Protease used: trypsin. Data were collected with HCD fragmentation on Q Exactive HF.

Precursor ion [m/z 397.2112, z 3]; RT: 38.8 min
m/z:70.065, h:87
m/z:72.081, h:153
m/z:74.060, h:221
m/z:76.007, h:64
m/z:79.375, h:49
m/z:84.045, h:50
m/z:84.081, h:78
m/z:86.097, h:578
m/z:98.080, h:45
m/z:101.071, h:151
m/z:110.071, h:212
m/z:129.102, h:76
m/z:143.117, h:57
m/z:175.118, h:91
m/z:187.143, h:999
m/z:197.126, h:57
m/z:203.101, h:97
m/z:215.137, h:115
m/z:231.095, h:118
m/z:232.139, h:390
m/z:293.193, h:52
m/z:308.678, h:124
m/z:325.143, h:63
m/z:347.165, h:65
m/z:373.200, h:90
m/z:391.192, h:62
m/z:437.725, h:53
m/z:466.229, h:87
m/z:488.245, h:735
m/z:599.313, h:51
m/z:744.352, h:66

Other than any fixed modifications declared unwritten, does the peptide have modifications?
No, none.

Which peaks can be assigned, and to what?
175.118 [y1] | 232.139 [y2] | 347.165 [y3] | 308.678 [y5²⁺] | 373.200 [y6²⁺] | 437.725 [y7²⁺] | 488.245 [y8²⁺] | 215.137 [b2] | 197.126 [b2-H2O] | 74.060 [a1] | 187.143 [a2] | 203.101 [int TE-CO] | 231.095 [int TE] | 84.045 [imm(E-H2O)] | 86.097 [imm(L/I)]

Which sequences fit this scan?
TITEEIRDGR - 99%

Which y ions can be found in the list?
y1, y2, y3, y5, y6, y7 and y8.